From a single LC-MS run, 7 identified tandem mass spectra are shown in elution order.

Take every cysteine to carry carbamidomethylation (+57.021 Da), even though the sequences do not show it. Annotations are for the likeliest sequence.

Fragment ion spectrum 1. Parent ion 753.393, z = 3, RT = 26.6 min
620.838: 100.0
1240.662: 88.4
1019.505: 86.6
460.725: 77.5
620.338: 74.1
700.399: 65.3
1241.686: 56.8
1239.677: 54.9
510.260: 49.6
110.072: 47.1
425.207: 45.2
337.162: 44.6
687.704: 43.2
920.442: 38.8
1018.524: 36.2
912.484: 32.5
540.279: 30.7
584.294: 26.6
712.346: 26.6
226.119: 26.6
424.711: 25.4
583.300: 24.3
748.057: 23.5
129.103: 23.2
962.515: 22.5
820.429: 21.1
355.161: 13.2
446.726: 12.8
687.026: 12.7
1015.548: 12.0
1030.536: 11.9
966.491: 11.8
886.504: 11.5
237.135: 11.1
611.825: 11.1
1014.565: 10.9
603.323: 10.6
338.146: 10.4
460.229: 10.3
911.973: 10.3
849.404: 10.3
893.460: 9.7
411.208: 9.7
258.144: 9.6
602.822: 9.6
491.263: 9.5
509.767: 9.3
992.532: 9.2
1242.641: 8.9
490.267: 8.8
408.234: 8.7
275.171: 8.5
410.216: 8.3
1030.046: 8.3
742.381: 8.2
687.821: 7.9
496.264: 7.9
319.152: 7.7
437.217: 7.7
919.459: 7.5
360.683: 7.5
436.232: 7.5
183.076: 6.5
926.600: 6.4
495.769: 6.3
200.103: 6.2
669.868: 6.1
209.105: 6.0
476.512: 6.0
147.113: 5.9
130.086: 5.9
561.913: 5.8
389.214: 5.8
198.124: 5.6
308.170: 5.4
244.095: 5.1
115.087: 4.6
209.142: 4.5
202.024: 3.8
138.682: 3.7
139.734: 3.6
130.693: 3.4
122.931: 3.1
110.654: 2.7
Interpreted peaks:
| m/z | ion |
|---|---|
| 147.113 | y1 +K |
| 275.171 | y2 +Q |
| 389.214 | y3 +N |
| 490.267 | y4 +T |
| 700.399 | y6 +PI |
| 1014.565 | y9 +EGK |
| 1239.677 | y11 +PQ |
| 620.338 | y11++ |
| 669.868 | y12++ +V |
| 911.973 | y16++ |
| 1030.046 | y18++ +HV |
| 200.103 | b2 +AQ |
| 337.162 | b3 +H |
| 436.232 | b4 +V |
| 583.300 | b5 +F |
| 712.346 | b6 +Q[+0.9840] |
| 849.404 | b7 +H |
| 425.207 | b7++ |
| 920.442 | b8 +A |
| 460.725 | b8++ |
| 1019.505 | b9 +V |
| 510.260 | b9++ |
| 129.103 | y1-H2O |
| 130.086 | y1-NH3 |
| 258.144 | y2-NH3 |
| 611.825 | y11-NH3++ |
| 183.076 | b2-NH3 |
| 319.152 | b3-H2O |
| 408.234 | a4 |
| 198.124 | int PQ-CO |
| 209.105 | int HA |
| 209.142 | int HV-CO |
| 226.119 | int PQ |
| 237.135 | int HV |
| 308.170 | int HAV |
| 338.146 | int Q[+0.9840]HA |
| 355.161 | int PQE |
| 437.217 | int Q[+0.9840]HAV |
| 540.279 | int PQEGK |
| 110.072 | immonium H |
| 620.838 | y11++ 13C |
Best hit: AQHVFQ[+0.9840]HAVPQEGKPITNQK - secure
Theoretical neutral mass: 2257.1604 Da
Protein's organism: Homo sapiens

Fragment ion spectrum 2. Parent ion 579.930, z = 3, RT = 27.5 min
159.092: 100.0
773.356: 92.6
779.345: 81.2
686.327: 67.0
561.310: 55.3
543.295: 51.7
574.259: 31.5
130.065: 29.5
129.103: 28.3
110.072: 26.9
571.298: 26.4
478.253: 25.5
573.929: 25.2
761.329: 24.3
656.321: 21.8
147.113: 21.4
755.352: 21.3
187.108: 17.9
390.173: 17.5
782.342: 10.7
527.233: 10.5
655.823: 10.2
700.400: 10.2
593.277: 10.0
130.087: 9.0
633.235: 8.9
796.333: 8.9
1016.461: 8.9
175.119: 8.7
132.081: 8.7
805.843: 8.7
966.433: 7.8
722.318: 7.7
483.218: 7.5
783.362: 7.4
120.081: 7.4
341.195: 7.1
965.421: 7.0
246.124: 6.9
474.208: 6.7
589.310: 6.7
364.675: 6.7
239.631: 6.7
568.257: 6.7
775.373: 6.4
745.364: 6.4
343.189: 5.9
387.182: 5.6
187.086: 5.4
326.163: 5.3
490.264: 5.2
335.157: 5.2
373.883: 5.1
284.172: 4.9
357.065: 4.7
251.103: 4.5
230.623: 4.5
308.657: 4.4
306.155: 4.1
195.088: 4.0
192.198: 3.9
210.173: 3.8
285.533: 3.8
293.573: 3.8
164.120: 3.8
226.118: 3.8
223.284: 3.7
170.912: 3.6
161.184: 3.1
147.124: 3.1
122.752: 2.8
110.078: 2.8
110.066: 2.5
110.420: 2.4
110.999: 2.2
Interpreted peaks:
| m/z | ion |
|---|---|
| 147.113 | y1 +K |
| 284.172 | y2 +H |
| 341.195 | y3 +G |
| 478.253 | y4 +H |
| 239.631 | y4++ |
| 593.277 | y5 +D |
| 722.318 | y6 +E |
| 779.345 | y7 +G |
| 390.173 | y7++ |
| 965.421 | y8 +W |
| 483.218 | y8++ |
| 343.189 | b2 +WR |
| 571.298 | b4 +VE |
| 686.327 | b5 +N[+0.9840] |
| 773.356 | b6 +S |
| 387.182 | b6++ |
| 1016.461 | b8 +WG |
| 796.333 | b13++ |
| 129.103 | y1-H2O |
| 130.087 | y1-NH3 |
| 761.329 | y7-H2O |
| 474.208 | y8-H2O++ |
| 326.163 | b2-NH3 |
| 335.157 | b5-NH3++ |
| 755.352 | b6-H2O |
| 745.364 | a6 |
| 573.929 | precursor-H2O+++ |
| 574.259 | precursor-NH3+++ |
| 195.088 | int HG |
| 110.072 | immonium H |
| 159.092 | immonium W |
Best hit: WRVEN[+0.9840]SWGEDHGHK - secure
Theoretical neutral mass: 1736.7655 Da
Protein's organism: Homo sapiens

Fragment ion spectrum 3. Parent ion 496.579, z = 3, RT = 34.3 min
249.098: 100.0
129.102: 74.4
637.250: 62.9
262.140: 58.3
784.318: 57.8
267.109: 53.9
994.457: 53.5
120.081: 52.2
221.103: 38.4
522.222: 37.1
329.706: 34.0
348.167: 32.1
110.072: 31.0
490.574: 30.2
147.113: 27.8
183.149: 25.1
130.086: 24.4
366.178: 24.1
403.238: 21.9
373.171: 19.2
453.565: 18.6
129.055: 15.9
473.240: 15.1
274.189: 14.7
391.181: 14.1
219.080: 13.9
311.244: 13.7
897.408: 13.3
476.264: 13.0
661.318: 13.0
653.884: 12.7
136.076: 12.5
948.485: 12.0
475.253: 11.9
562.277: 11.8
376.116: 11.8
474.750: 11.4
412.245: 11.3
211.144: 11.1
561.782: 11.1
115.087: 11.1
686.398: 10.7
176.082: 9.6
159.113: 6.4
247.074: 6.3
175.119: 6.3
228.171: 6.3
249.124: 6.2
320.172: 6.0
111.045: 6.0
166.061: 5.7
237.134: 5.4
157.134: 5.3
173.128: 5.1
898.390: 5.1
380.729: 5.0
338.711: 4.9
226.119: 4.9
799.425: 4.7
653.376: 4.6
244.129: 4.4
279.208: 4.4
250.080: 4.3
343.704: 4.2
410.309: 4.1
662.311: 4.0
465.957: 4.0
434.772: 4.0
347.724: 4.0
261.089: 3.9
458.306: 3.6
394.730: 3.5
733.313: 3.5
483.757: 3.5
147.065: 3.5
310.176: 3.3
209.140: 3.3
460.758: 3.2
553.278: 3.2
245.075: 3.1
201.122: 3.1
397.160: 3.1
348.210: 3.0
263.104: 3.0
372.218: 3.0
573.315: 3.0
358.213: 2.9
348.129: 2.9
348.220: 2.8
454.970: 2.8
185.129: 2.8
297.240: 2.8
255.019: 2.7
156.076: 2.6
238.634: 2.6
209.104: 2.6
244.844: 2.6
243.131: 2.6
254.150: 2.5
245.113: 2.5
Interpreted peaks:
| m/z | ion |
|---|---|
| 147.113 | y1 +K |
| 262.140 | y2 +D |
| 391.181 | y3 +E |
| 522.222 | y4 +M |
| 637.250 | y5 +N[+0.9840] |
| 784.318 | y6 +F |
| 897.408 | y7 +L |
| 994.457 | y8 +P |
| 561.782 | y9++ +K |
| 453.565 | y11+++ +HV |
| 267.109 | b2 +EH |
| 366.178 | b3 +V |
| 483.757 | b8++ |
| 129.102 | y1-H2O |
| 130.086 | y1-NH3 |
| 244.129 | y2-H2O |
| 245.113 | y2-NH3 |
| 373.171 | y3-H2O |
| 249.098 | b2-H2O |
| 348.167 | b3-H2O |
| 476.264 | b4-H2O |
| 238.634 | b4-H2O++ |
| 573.315 | b5-H2O |
| 686.398 | b6-H2O |
| 343.704 | b6-H2O++ |
| 474.750 | b8-H2O++ |
| 662.311 | b11-H2O++ |
| 490.574 | precursor-H2O+++ |
| 183.149 | int PL-CO |
| 209.140 | int HV-CO |
| 211.144 | int PL |
| 219.080 | int N[+0.9840]M-CO |
| 228.171 | int VK |
| 237.134 | int HV |
| 245.075 | int ED |
| 247.074 | int N[+0.9840]M |
| 261.089 | int ME |
| 263.104 | int FN[+0.9840] |
| 358.213 | int PLF |
| 376.116 | int N[+0.9840]ME |
| 473.240 | int PLFN[+0.9840] |
| 110.072 | immonium H |
| 120.081 | immonium F |
| 475.253 | b8-H2O++ 13C |
Best hit: EHVKPLFN[+0.9840]MEDK - secure
Theoretical neutral mass: 1486.7126 Da
Protein's organism: Homo sapiens

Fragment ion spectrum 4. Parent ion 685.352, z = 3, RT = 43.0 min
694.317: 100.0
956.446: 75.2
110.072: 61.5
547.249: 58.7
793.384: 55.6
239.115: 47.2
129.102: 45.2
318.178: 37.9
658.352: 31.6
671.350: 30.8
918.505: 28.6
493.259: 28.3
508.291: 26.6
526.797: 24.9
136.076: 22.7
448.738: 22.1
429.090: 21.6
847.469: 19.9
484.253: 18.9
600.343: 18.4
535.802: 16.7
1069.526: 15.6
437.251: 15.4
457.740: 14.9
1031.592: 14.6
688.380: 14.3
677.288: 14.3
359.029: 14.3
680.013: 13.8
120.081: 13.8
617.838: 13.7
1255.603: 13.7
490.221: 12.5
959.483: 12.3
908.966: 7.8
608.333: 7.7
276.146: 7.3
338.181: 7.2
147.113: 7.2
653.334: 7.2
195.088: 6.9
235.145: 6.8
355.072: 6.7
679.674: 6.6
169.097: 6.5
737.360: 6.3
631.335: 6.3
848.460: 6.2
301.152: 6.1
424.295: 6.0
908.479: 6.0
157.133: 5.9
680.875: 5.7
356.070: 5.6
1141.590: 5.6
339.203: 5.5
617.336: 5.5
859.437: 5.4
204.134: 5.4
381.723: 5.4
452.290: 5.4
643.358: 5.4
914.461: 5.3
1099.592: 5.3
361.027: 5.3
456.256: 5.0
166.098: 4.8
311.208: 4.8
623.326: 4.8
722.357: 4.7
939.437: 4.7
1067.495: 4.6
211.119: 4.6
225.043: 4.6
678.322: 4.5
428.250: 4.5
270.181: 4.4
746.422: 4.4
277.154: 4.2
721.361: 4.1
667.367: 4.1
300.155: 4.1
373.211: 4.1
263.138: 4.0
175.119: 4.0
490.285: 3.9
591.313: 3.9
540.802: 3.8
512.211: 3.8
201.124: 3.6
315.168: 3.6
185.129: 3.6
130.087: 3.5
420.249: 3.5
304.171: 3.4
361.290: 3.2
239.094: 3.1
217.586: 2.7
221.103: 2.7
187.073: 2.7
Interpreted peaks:
| m/z | ion |
|---|---|
| 147.113 | y1 +K |
| 204.134 | y2 +G |
| 318.178 | y3 +N |
| 490.221 | y5 +GD |
| 547.249 | y6 +G |
| 694.317 | y7 +F |
| 793.384 | y8 +V |
| 956.446 | y9 +Y |
| 1069.526 | y10 +I |
| 1255.603 | y12 +DA |
| 908.479 | y17++ |
| 239.115 | b2 +HT |
| 338.181 | b3 +V |
| 437.251 | b4 +V |
| 508.291 | b5 +A |
| 671.350 | b6 +Y |
| 914.461 | b8 +KD |
| 457.740 | b8++ |
| 493.259 | b9++ +A |
| 631.335 | b11++ +IY |
| 680.875 | b12++ +V |
| 129.102 | y1-H2O |
| 130.087 | y1-NH3 |
| 301.152 | y3-NH3 |
| 677.288 | y7-NH3 |
| 939.437 | y9-NH3 |
| 221.103 | b2-H2O |
| 490.285 | b5-H2O |
| 653.334 | b6-H2O |
| 448.738 | b8-H2O++ |
| 484.253 | b9-H2O++ |
| 540.802 | b10-H2O++ |
| 211.119 | a2 |
| 643.358 | a6 |
| 679.674 | precursor-NH3+++ |
| 157.133 | int AI-CO |
| 185.129 | int AI |
| 187.073 | int DA |
| 201.124 | int TV |
| 235.145 | int YV-CO |
| 263.138 | int YV |
| 270.181 | int VVA |
| 277.154 | int IY |
| 300.155 | int DAI |
| 315.168 | int KDA |
| 428.250 | int KDAI |
| 110.072 | immonium H |
| 120.081 | immonium F |
| 136.076 | immonium Y |
| 680.013 | precursor-NH3+++ 13C |
Best hit: HTVVAYKDAIYVFGGDNGK - secure
Theoretical neutral mass: 2053.0269 Da
Protein's organism: Homo sapiens

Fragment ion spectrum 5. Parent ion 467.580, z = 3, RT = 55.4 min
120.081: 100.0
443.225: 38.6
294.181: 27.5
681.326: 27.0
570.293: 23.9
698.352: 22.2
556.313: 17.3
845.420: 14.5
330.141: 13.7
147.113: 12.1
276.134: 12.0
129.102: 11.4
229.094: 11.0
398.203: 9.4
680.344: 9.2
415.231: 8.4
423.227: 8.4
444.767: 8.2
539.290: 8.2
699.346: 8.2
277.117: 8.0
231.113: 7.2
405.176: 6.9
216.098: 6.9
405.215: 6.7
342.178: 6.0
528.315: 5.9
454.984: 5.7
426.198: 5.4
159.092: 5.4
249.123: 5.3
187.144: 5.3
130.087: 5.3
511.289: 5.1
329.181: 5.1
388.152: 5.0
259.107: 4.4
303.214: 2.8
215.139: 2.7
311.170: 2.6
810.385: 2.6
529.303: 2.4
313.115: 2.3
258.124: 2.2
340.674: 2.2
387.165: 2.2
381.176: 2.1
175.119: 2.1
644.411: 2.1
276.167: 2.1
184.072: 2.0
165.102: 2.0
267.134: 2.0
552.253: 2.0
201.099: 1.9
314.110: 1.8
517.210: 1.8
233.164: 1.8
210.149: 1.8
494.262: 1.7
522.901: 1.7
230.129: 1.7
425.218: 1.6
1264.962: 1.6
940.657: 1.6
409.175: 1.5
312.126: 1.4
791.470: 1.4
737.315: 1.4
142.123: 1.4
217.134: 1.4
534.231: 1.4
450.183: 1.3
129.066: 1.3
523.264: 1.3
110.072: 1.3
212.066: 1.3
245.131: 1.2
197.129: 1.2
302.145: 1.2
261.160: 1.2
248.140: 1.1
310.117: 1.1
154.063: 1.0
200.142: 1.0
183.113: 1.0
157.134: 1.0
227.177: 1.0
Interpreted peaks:
| m/z | ion |
|---|---|
| 147.113 | y1 +K |
| 294.181 | y2 +F |
| 423.227 | y3 +E |
| 570.293 | y4 +F |
| 698.352 | y5 +Q |
| 845.420 | y6 +F |
| 215.139 | b2 +IT |
| 329.181 | b3 +N |
| 443.225 | b4 +N |
| 556.313 | b5 +L |
| 129.102 | y1-H2O |
| 130.087 | y1-NH3 |
| 405.215 | y3-H2O |
| 680.344 | y5-H2O |
| 681.326 | y5-NH3 |
| 340.674 | y5-H2O++ |
| 197.129 | b2-H2O |
| 311.170 | b3-H2O |
| 425.218 | b4-H2O |
| 426.198 | b4-NH3 |
| 187.144 | a2 |
| 415.231 | a4 |
| 528.315 | a5 |
| 201.099 | int NN-CO |
| 216.098 | int TN |
| 229.094 | int NN |
| 233.164 | int LF-CO |
| 248.140 | int FQ-CO |
| 249.123 | int FE-CO |
| 259.107 | int FE-H2O |
| 261.160 | int LF |
| 276.134 | int FQ |
| 277.117 | int FE |
| 330.141 | int TNN |
| 342.178 | int NNL |
| 387.165 | int QFE-H2O |
| 405.176 | int QFE |
| 120.081 | immonium F |
Best hit: ITNNLFQFEFK - secure
Theoretical neutral mass: 1399.7136 Da
Protein's organism: Homo sapiens

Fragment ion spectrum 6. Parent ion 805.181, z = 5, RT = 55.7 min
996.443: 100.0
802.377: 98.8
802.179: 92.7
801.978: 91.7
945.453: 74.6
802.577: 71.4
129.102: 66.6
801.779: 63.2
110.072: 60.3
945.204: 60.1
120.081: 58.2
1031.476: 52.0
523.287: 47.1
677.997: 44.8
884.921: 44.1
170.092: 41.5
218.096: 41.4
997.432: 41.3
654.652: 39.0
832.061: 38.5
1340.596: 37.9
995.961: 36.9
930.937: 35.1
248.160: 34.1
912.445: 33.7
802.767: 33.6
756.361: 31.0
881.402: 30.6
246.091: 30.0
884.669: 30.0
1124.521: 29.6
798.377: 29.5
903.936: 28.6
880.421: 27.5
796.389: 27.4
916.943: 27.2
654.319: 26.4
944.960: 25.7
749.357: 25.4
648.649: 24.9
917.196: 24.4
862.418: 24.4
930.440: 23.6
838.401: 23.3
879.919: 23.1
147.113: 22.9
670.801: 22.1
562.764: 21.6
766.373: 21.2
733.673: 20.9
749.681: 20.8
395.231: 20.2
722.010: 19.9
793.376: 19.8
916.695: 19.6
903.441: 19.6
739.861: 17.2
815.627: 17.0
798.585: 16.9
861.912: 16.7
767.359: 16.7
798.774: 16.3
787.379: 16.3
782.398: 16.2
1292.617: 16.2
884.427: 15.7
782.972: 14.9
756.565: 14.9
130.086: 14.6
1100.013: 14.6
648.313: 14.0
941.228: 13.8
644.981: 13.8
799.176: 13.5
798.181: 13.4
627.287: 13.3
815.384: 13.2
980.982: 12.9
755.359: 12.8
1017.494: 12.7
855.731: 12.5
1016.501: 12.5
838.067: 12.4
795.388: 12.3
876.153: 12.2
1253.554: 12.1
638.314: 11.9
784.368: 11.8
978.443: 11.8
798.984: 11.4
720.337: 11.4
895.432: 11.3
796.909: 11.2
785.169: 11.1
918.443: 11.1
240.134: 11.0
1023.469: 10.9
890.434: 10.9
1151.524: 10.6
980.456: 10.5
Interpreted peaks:
| m/z | ion |
|---|---|
| 147.113 | y1 +K |
| 248.160 | y2 +T |
| 395.231 | y3 +F |
| 523.287 | y5 +GA |
| 638.314 | y6 +D |
| 766.373 | y7 +Q |
| 881.402 | y8 +D |
| 1124.521 | y10 +KD |
| 562.764 | y10++ |
| 1253.554 | y11 +E |
| 627.287 | y11++ |
| 1340.596 | y12 +S |
| 670.801 | y12++ |
| 720.337 | y13++ +V |
| 879.919 | y16++ +FTA |
| 930.440 | y17++ +T |
| 995.961 | y18++ +M |
| 1031.476 | y19++ +A |
| 1100.013 | y20++ +H |
| 733.673 | y20+++ |
| 767.359 | y21+++ +T |
| 246.091 | b2 +NM |
| 739.861 | b13++ |
| 796.389 | b14++ +L |
| 861.912 | b15++ +M |
| 912.445 | b16++ +T |
| 980.982 | b17++ +H |
| 654.319 | b17+++ |
| 1016.501 | b18++ +A |
| 677.997 | b18+++ |
| 755.359 | b20+++ +MT |
| 838.067 | b22+++ +FT |
| 129.102 | y1-H2O |
| 130.086 | y1-NH3 |
| 749.357 | y7-NH3 |
| 903.441 | b16-H2O++ |
| 903.936 | b16-NH3++ |
| 218.096 | a2 |
| 801.779 | precursor-NH3^5 |
| 110.072 | immonium H |
| 120.081 | immonium F |
| 654.652 | b17+++ 13C |
| 801.978 | precursor-NH3^5 13C |
| 802.179 | precursor-NH3^5 13C2 |
| 802.377 | precursor-NH3^5 13C3 |
| 838.401 | b22+++ 13C |
| 862.418 | b15++ 13C |
| 880.421 | y16++ 13C |
| 930.937 | y17++ 13C |
Best hit: NMNKAERLTFGESLMTHAMTFTAVSEKDDQDGAFTK - secure
Theoretical neutral mass: 4020.8656 Da
Protein's organism: Homo sapiens

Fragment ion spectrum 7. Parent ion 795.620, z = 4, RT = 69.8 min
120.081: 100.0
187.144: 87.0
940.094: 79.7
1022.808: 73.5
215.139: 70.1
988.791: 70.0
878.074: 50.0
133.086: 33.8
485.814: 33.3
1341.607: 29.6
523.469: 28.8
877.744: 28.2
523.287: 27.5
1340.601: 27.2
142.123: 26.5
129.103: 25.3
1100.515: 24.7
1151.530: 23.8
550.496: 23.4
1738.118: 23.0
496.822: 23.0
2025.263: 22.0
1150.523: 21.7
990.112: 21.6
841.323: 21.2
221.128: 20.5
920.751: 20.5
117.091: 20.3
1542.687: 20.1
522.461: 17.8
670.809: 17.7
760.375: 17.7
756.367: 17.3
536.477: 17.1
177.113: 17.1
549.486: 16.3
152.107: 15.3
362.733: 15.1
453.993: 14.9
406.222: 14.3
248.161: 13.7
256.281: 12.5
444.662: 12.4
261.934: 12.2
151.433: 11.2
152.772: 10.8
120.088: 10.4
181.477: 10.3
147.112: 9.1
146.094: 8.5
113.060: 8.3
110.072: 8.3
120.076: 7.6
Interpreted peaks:
| m/z | ion |
|---|---|
| 147.112 | y1 +K |
| 248.161 | y2 +T |
| 523.287 | y5 +GAF |
| 1340.601 | y12 |
| 670.809 | y12++ |
| 1150.523 | y21++ |
| 877.744 | y24+++ +SLM |
| 920.751 | y25+++ +E |
| 988.791 | y27+++ +FG |
| 215.139 | b2 +LT |
| 129.103 | y1-H2O |
| 187.144 | a2 |
| 110.072 | immonium H |
| 120.081 | immonium F |
| 878.074 | y24+++ 13C |
| 1341.607 | y12 13C |
Best hit: LTFGESLMTHAMTFTAVSEKDDQDGAFTK at M+1 - probable; LTFGESLMTHAMTFTAVSEKDDQ[+0.9840]DGAFTK - outside chance
Theoretical neutral mass: 3177.4635 Da
Protein's organism: Homo sapiens

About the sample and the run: Species sampled: Homo sapiens. Digestion: trypsin. Dissociation method: HCD.